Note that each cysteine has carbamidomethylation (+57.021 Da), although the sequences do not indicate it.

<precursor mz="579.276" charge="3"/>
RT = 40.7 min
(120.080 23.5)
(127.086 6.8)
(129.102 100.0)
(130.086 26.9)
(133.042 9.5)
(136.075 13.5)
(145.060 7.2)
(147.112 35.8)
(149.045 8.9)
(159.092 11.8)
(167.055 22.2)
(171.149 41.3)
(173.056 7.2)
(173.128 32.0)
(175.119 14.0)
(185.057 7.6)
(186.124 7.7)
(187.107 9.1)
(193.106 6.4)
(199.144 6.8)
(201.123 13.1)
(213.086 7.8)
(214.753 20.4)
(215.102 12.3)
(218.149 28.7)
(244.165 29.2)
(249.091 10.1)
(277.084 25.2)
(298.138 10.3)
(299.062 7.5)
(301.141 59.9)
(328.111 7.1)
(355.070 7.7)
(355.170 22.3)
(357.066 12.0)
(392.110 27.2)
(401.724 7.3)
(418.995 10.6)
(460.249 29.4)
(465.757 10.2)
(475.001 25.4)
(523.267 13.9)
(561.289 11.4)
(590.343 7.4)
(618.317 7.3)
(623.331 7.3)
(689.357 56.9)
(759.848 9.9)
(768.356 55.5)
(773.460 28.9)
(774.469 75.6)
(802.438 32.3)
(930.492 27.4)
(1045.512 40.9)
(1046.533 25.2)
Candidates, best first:
1. M[Oxidation]EDVTVDGALADREAK (0.99)
Chemical formula: C70H118N20O29S | Monoisotopic mass: 1734.8094 Da | Intensity explained: 42% | Cleavages seen: 10 of 15 | Taxon: Dreissena polymorpha | Precursor neutral mass: 1734.806 Da | Stretches of unproven order: M1-E2, T5-V6, G8-A9, D12-E14
Assignments: y1 = 147.11 | y2 = 218.15 | y5 = 618.32 | y6 = 689.36 | y7 = 802.44 | y7^2 = 401.72 | y9 = 930.49 | y9^2 = 465.76 | y10 = 1045.51 | y10^2 = 523.27 | y12^2 = 623.33 | b2 = 277.08 | b3 = 392.11 | b14^2 = 759.85 | y1-18 = 129.10 | y1-17 = 130.09 | y2-17 = 201.12 | b2-64 = 213.09 | b3-64 = 328.11 | a2 = 249.09

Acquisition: The biological material was derived from Dreissena polymorpha. The peptides result from digestion with trypsin. Measurements were performed with Q Exactive HF as the instrument.